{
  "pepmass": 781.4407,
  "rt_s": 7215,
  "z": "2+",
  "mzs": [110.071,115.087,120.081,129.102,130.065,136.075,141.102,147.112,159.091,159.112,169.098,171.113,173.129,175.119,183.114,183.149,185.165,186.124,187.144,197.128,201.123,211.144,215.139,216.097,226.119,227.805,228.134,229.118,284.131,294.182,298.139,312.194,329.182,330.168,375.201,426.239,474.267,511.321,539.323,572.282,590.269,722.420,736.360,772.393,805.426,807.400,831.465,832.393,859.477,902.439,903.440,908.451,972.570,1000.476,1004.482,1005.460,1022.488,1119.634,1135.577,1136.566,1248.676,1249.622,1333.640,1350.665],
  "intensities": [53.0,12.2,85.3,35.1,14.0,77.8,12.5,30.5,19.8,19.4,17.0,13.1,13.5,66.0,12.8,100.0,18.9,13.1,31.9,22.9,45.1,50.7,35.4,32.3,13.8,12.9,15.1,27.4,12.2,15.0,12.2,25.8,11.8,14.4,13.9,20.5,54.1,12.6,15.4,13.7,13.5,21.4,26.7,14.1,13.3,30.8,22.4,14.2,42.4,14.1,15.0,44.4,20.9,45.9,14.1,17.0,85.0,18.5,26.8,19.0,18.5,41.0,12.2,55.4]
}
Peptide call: LTVEFLHYVITAR
Match probability: 0.99
PTMs: none | Error: +0.3 ppm | Matched intensity: 29% | Source protein: Pescadillo homolog (Pes1, Q9EQ61) | Measured neutral mass: 1560.867 Da
Fragment matches: 110.07: H immonium, 120.08: F immonium, 136.08: Y immonium, 175.12: y1, 187.14: a2, 197.13: b2-H2O, 215.14: b2, 330.17: TVE internal, 722.42: y6, 859.48: y7, 972.57: y8, 1119.63: y9, 1248.68: y10

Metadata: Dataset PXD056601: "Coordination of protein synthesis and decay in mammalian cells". The sample under study is from Mus musculus. The proteins had been digested by trypsin. The fragmentation method was HCD, and the measurements were made on Orbitrap Exploris 480.